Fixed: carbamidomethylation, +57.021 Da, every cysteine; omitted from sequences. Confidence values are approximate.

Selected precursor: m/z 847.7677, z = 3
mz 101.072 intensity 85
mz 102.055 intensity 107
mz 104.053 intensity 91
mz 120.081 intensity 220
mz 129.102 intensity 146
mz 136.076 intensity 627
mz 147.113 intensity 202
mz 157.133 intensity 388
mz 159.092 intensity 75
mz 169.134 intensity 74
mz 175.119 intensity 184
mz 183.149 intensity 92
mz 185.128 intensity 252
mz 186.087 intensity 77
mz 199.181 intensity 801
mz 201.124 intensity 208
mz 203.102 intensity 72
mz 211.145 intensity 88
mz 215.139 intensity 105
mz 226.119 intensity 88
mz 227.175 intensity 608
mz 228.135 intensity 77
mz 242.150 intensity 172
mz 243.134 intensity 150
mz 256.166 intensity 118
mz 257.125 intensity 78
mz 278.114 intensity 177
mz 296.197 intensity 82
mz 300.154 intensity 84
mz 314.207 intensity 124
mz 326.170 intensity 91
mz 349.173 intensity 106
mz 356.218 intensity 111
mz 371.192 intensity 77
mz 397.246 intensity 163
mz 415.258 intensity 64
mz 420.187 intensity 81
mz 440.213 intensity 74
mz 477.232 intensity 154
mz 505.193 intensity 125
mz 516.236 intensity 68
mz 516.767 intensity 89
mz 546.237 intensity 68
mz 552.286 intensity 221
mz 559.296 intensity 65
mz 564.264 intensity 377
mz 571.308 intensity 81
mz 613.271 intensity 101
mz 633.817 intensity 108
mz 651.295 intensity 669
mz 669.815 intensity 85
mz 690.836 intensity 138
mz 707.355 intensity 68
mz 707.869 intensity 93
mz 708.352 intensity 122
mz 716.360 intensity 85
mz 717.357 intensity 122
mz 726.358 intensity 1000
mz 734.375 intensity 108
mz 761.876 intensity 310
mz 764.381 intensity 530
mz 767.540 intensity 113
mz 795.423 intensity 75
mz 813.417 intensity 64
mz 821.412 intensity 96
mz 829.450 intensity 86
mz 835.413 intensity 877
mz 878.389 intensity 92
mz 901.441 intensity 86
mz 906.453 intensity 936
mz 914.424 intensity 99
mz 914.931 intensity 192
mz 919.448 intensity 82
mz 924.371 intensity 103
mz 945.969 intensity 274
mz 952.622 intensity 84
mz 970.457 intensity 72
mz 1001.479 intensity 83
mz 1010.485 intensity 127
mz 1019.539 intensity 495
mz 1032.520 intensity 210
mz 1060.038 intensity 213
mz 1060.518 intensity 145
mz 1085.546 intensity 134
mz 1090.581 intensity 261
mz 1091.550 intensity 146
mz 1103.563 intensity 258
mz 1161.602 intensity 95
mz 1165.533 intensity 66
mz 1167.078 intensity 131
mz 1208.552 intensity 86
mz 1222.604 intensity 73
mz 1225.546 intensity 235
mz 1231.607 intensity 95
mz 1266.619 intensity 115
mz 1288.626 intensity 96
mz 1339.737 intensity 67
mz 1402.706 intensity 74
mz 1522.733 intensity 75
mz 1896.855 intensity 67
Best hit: IISTLDEM[+15.9949]LAYNAALAALSSQSDK
Posterior probability: 99%
Could also be: -
Modifications: oxidation on M8
Formula: C109H181N27O40S
Calculated mass: 2540.2680 Da
Error: +5.2 ppm
Share of listed intensity explained: 56%
Backbone bonds with an ion: 18 of 23
Protein match: Uncharacterized protein (AXG93_1712s1150, A0A176VYW6)
Taxon: Marchantia polymorpha
Ions assigned: 147.113 (y1+); 349.173 (y3+); 477.232 (y4+); 564.264 (y5+); 651.295 (y6+); 764.381 (y7+); 835.413 (y8+); 906.453 (y9+); 1019.539 (y10+); 1090.581 (y11+); 1161.602 (y12+); 227.175 (b2+); 314.207 (b3+); 415.258 (b4+); 919.448 (b8+); 1032.520 (b9+); 1103.563 (b10+); 1266.619 (b11+); 1522.733 (b14+); 129.102 (y1-H2O+); 296.197 (b3-H2O+); 397.246 (b4-H2O+); 901.441 (b8-H2O+); 1085.546 (b10-H2O+); 199.181 (a2+); 157.133 (int LA-CO); 185.128 (int LA); 186.087 (int NA); 201.124 (int IS); 215.139 (int TL); 256.166 (int AAL); 257.125 (int NAA); 278.114 (int YN); 420.187 (int AYNA); 101.072 (Imm-Q); 102.055 (Imm-E); 104.053 (Imm-M); 136.076 (Imm-Y)

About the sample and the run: The sample analysed here came from Marchantia polymorpha. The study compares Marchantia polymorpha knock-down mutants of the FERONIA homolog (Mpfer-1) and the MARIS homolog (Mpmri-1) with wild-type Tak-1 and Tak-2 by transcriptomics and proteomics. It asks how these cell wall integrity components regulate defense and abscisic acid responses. Sample conditions: run type: fraction series; material: thallus with rhizoids; pooled conditions: Tak-1, Tak-2, Mpfer-1, Mpmri-1; extract: strong cation exchange fractionation; fraction: SCX fraction 8. Digestion: trypsin. MS instrument: Q Exactive Plus | fragmentation: HCD.